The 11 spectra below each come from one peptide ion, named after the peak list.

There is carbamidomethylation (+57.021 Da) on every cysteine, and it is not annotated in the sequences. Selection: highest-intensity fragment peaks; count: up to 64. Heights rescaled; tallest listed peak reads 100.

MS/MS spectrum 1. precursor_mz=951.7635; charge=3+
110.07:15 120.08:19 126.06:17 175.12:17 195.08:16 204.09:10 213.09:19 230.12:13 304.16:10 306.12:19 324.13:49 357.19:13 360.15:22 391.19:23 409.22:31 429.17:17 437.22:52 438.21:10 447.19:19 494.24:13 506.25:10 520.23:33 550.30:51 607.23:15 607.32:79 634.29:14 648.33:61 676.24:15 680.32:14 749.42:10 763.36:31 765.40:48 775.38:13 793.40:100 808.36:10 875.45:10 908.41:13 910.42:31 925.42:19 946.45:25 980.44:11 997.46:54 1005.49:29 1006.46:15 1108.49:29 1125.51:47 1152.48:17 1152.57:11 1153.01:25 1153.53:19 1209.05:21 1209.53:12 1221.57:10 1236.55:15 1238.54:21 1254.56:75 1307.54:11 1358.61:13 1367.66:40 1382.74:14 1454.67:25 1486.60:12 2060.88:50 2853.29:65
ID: HGEILGWPDFSCSLEQSFDKETDR
Confidence in the match: almost certain
PTMs: only the fixed ones
Precursor error: -0.9 ppm
Bonds covered: 20 of 23
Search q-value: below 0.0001
Residues the ladder does not order: P8-D9, S11-C12, T22-D23
Matched peaks: 793.40 [b7] | 607.32 [b6] | 1254.56 [y10] | 648.33 [y5] | 997.46 [y8] | 437.22 [b4] | 550.30 [b5] | 2060.88 [y17] | 324.13 [b3] | 765.40 [a7] | 1125.51 [y9] | 1367.66 [y11] | 520.23 [y4] | 763.36 [y6] | 910.42 [y7] | 1005.49 [b9] | 1108.49 [y9-NH3] | 1454.67 [y12] | 391.19 [y3] | 360.15 [PDF internal] | 1209.05 [y20++] | 306.12 [b3-H2O] | 447.19 [PDFS internal] | 213.09 [PD internal] | 120.08 [immonium F] | 1152.48 [y19++] | 175.12 [y1] | 195.08 [b2] | 1236.55 [y10-H2O] | 110.07 [immonium H] | 1358.61 [y23++] | 494.24 [b9-H2O++] | 775.38 [b7-H2O] | 1152.57 [b10] | 980.44 [y8-NH3] | 1221.57 [b11-H2O] | 304.16 [b6++]

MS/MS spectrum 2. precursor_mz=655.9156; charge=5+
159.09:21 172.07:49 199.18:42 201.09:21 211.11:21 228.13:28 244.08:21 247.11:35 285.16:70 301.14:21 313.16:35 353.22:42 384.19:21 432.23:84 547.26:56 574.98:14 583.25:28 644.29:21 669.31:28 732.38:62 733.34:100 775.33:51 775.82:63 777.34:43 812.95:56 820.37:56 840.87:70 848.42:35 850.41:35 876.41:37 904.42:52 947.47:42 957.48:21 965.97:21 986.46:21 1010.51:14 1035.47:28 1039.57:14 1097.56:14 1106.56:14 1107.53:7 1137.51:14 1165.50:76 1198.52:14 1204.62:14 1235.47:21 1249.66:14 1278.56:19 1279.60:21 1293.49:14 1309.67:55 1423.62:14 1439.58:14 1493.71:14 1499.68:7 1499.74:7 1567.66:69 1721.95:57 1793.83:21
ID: SPQATYEVQFGHLQRPTHYNTSWDWAR
Confidence in the match: highly likely
PTMs: none
Precursor error: +2.5 ppm
Bonds covered: 11 of 26
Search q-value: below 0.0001
Residues the ladder does not order: S1-Q3, T5-E7, Q9-H12, L13-H18, N20-T21, W25-R27
Matched peaks: 733.34 [y5] | 432.23 [y3] | 285.16 [a3] | 547.26 [y4] | 820.37 [y6] | 777.34 [b7] | 876.41 [b8] | 313.16 [b3] | 848.42 [b22+++] | 1035.47 [y8] | 384.19 [b4] | 965.97 [y15++] | 986.46 [b9-H2O] | 1198.52 [y9]

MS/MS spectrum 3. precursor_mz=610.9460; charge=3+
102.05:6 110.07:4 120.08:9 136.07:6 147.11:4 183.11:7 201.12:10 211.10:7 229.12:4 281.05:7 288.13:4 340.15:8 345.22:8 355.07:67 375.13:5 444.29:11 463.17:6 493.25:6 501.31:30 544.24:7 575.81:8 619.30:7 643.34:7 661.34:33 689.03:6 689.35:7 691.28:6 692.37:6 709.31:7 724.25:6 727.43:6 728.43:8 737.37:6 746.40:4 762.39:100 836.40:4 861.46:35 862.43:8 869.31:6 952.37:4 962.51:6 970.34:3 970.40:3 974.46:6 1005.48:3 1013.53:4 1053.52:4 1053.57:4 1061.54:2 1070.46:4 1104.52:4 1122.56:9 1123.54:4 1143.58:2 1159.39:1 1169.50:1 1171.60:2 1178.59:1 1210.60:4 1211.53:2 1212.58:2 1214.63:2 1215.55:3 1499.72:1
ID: EVEFGM[+15.9949]CTVTCGVGIR
Confidence in the match: almost certain
PTMs: oxidation on M6
Precursor error: +2.8 ppm
Bonds covered: 8 of 15
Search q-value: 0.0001
Residues the ladder does not order: E1-V2, E3-C7, G14-R16
Matched peaks: 762.39 [y7] | 861.46 [y8] | 661.34 [y6] | 501.31 [y5] | 444.29 [y4] | 201.12 [a2] | 120.08 [immonium F] | 345.22 [y3] | 340.15 [b3-H2O] | 211.10 [b2-H2O] | 544.24 [b5-H2O] | 102.05 [a1] | 869.31 [b7] | 691.28 [b6-H2O] | 962.51 [y9] | 1104.52 [y10-H2O] | 229.12 [b2]

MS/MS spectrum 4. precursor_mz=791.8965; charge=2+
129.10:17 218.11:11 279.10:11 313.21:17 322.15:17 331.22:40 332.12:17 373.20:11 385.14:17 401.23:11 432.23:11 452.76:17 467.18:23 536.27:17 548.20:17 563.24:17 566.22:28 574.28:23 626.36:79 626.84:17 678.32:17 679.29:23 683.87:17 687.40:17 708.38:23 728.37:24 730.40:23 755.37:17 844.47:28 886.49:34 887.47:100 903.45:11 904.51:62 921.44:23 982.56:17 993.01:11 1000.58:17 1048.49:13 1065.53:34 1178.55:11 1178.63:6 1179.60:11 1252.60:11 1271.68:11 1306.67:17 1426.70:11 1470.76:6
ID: SEDYALPVYVDRR
Confidence in the match: almost certain
PTMs: none
Precursor error: -0.2 ppm
Bonds covered: 6 of 12
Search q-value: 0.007
Residues the ladder does not order: S1-E2, Y4-A5, P7-V8, Y9-D11
Matched peaks: 887.47 [y7-NH3] | 626.36 [y10++] | 904.51 [y7] | 331.22 [y2] | 886.49 [y7-H2O] | 566.22 [b5] | 679.29 [b6] | 708.38 [y5] | 730.40 [PVYVDR internal] | 332.12 [b3] | 452.76 [y7++] | 548.20 [b5-H2O] | 683.87 [y11++] | 1000.58 [y8-NH3] | 279.10 [DY internal] | 1252.60 [b11]

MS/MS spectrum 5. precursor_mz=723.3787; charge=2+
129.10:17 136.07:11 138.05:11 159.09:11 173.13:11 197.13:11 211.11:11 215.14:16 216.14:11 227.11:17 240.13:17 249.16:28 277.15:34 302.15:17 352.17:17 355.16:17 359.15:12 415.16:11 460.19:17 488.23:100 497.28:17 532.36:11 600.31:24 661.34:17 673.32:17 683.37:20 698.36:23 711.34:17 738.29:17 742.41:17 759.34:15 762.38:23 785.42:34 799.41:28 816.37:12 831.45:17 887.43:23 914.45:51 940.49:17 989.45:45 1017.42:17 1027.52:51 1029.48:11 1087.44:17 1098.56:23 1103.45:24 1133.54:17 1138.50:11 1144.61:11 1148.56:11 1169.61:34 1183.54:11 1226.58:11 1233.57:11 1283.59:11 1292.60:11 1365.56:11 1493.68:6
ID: YLAALESPIPEDK
Confidence in the match: almost certain
PTMs: none
Precursor error: -1.5 ppm
Bonds covered: 7 of 12
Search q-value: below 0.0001
Residues the ladder does not order: Y1-L2, P8-I9, P10-K13
Matched peaks: 488.23 [y4] | 914.45 [y8] | 1027.52 [y9] | 277.15 [b2] | 1169.61 [y11] | 785.42 [y7] | 249.16 [a2] | 1098.56 [y10] | 698.36 [y6] | 129.10 [y1-H2O] | 661.34 [b6] | 136.07 [immonium Y]

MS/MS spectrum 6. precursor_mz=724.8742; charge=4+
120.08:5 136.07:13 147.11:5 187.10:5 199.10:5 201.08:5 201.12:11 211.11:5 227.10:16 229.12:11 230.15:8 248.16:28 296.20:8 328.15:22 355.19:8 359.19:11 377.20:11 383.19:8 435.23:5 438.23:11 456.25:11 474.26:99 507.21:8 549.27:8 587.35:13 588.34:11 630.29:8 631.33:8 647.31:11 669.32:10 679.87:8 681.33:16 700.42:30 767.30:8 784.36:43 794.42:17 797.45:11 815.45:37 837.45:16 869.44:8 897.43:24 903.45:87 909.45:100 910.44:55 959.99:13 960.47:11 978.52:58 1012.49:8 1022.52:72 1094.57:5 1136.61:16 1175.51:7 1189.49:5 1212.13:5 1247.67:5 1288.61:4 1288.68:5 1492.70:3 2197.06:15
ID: VYRDFIDIPKEWQDIYDLIPETK
Confidence in the match: almost certain
PTMs: none
Precursor error: -0.6 ppm
Bonds covered: 12 of 22
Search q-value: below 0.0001
Residues the ladder does not order: V1-F5, P9-K10, E11-D14, P20-E21
Matched peaks: 909.45 [b7] | 474.26 [y4] | 903.45 [b14++] | 1022.52 [b8] | 978.52 [y8] | 784.36 [PKEWQD internal] | 815.45 [y7] | 700.42 [y6] | 248.16 [y2] | 794.42 [b6] | 227.10 [PE internal] | 681.33 [b5] | 2197.06 [b17] | 959.99 [b15++] | 136.07 [immonium Y] | 797.45 [y7-H2O] | 229.12 [y4-NH3++] | 359.19 [y3-H2O] | 456.25 [y4-H2O] | 230.15 [y2-H2O] | 679.87 [b11-H2O++] | 147.11 [y1] | 1212.13 [b19++] | 1247.67 [b10]

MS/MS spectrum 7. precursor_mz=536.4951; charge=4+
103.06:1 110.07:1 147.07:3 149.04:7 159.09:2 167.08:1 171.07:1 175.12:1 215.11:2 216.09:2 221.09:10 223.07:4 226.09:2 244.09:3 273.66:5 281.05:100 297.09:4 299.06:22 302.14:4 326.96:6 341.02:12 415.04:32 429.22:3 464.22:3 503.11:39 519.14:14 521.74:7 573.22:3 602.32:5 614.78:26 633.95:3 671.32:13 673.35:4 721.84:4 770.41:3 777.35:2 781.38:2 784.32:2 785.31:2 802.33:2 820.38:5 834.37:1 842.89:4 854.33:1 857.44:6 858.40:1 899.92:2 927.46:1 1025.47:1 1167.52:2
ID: NETNNQTIWDEHDNRTR
Confidence in the match: almost certain
PTMs: none
Precursor error: +1.8 ppm
Bonds covered: 11 of 16
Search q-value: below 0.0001
Residues the ladder does not order: N1-E2, E11-D13, N14-T16
Matched peaks: 614.78 [y9++] | 671.32 [y10++] | 521.74 [y8++] | 273.66 [y4++] | 721.84 [y11++] | 842.89 [y13++] | 464.22 [y7++] | 244.09 [b2] | 573.22 [b5] | 633.95 [y15+++] | 777.35 [y12-NH3++] | 784.32 [b7-H2O] | 802.33 [b7] | 899.92 [y14++] | 159.09 [immonium W] | 781.38 [y6-NH3] | 785.31 [b7-NH3] | 110.07 [immonium H] | 175.12 [y1] | 834.37 [y13-NH3++] | 927.46 [y7]

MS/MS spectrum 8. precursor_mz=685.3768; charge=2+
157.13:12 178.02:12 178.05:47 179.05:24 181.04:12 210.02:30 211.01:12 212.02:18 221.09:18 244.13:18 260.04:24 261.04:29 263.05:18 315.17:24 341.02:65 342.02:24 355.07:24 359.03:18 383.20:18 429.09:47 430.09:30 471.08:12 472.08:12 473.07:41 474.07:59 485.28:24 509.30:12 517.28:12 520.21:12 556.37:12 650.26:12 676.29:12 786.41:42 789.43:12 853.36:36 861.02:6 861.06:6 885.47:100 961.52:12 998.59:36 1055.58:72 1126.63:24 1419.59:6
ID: GSVAGIVTPSTPQR
Confidence in the match: highly likely
PTMs: none
Precursor error: +2.1 ppm
Bonds covered: 4 of 13
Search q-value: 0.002
Residues the ladder does not order: G1-V3, G5-I6, T8-R14
Matched peaks: 885.47 [y8] | 1055.58 [y10] | 786.41 [y7] | 315.17 [b4] | 1126.63 [y11] | 244.13 [b3] | 383.20 [y3-NH3]

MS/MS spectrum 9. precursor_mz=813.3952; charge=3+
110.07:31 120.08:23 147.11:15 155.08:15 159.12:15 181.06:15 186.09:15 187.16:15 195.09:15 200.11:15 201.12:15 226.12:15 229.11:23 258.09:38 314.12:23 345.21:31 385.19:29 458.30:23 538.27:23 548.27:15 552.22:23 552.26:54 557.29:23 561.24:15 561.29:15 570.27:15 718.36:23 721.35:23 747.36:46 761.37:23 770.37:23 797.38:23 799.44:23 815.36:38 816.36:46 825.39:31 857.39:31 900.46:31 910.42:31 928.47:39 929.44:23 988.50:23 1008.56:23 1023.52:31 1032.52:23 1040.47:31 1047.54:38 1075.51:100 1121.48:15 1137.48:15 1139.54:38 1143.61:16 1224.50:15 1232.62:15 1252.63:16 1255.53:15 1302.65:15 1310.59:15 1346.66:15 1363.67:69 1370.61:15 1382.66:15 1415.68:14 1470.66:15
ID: SGDASRPVSAFPENLYECLPTK
Confidence in the match: highly likely
PTMs: only the fixed ones
Precursor error: +2.2 ppm
Bonds covered: 8 of 21
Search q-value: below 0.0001
Residues the ladder does not order: S1-V8, S9-F11, P12-N14, E17-C18, P20-T21
Matched peaks: 1075.51 [b11] | 1363.67 [y11] | 747.36 [y6] | 345.21 [y3] | 910.42 [y7] | 1023.52 [y8] | 120.08 [immonium F] | 458.30 [y4] | 538.27 [b11++] | 770.37 [b8] | 147.11 [y1] | 1415.68 [b14]

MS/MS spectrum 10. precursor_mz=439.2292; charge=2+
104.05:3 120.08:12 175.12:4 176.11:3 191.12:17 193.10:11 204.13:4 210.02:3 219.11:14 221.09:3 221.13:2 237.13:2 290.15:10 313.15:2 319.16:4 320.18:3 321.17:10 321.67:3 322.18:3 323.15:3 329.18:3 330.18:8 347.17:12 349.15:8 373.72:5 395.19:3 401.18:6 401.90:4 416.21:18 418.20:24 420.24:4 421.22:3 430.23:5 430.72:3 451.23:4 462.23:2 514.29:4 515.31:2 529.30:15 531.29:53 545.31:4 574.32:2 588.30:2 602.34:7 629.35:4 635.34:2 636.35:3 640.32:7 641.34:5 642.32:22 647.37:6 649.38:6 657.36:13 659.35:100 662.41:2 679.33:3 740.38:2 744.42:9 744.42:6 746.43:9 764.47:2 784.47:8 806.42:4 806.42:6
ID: AFQLQDR
Confidence in the match: almost certain
PTMs: none
Precursor error: -1.7 ppm
Bonds covered: 6 of 6
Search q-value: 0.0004
Residues the ladder does not order: none
Matched peaks: 659.35 [y5] | 531.29 [y4] | 418.20 [y3] | 642.32 [y5-NH3] | 191.12 [a2] | 219.11 [b2] | 347.17 [b3] | 120.08 [immonium F] | 321.17 [y5-H2O++] | 290.15 [y2] | 330.18 [y5++] | 401.18 [y3-NH3] | 641.34 [y5-H2O] | 430.23 [parent-H2O++] | 806.42 [y6] | 175.12 [y1] | 430.72 [parent-NH3++] | 321.67 [y5-NH3++] | 395.19 [y6-NH3++]

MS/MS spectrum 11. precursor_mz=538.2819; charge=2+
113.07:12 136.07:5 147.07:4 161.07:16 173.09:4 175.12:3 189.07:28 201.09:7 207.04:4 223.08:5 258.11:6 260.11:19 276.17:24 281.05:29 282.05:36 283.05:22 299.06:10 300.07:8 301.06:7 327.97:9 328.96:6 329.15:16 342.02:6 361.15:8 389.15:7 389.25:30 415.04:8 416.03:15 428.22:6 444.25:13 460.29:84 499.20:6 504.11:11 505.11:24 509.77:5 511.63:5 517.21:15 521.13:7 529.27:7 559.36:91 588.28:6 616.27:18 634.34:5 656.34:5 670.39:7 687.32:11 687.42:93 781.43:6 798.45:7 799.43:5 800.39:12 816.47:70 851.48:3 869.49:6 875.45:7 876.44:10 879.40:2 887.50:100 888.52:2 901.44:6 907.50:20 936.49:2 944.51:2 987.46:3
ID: GMAEQVAITR
Confidence in the match: almost certain
PTMs: none
Precursor error: +0.1 ppm
Bonds covered: 9 of 9
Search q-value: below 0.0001
Residues the ladder does not order: none
Matched peaks: 887.50 [y8] | 687.42 [y6] | 559.36 [y5] | 460.29 [y4] | 816.47 [y7] | 389.25 [y3] | 189.07 [b2] | 276.17 [y2] | 260.11 [b3] | 616.27 [b6] | 161.07 [a2] | 329.15 [AEQ internal] | 517.21 [b5] | 444.25 [y8++] | 800.39 [b8] | 687.32 [b7] | 361.15 [a4] | 529.27 [parent-H2O++] | 798.45 [y7-H2O] | 389.15 [b4] | 670.39 [y6-NH3] | 499.20 [b5-H2O] | 258.11 [EQ internal] | 869.49 [y8-H2O] | 901.44 [b9] | 509.77 [y9++] | 799.43 [y7-NH3] | 175.12 [y1]

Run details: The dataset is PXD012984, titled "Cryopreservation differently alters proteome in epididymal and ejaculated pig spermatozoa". Sample source (organism): Sus scrofa domesticus. The protease used was trypsin. For these measurements the instrument was TripleTOF 5600.